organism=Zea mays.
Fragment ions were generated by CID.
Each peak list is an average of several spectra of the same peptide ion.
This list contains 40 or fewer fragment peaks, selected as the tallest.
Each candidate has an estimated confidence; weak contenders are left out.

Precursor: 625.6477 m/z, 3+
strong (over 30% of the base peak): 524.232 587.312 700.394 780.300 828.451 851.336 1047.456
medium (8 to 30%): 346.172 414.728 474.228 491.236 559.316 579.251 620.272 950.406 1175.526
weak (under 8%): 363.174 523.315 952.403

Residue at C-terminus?
R, that is, arginine.

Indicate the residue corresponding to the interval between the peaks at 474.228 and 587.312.
Difference 113.084, in line with leucine or isoleucine (L/I) (residue mass 113.084).

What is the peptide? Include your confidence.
{"M(ox)VVQLIQPVAC(cam)EQGMR": "99%"}

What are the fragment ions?
587.312 -> b5, 851.336 -> y7, 1047.456 -> y9, 700.394 -> b6, 828.451 -> b7, 524.232 -> y9++, 780.300 -> y6, 474.228 -> b4, 950.406 -> y8, 579.251 -> y10-H2O++, 620.272 -> y5, 559.316 -> a5, 491.236 -> y4, 346.172 -> b3, 523.315 -> b5-CH4SO, 363.174 -> y3

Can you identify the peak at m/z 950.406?
m/z 950.406 is assigned as y8, that is, the last 8 residues (VACEQGMR), charge 1+.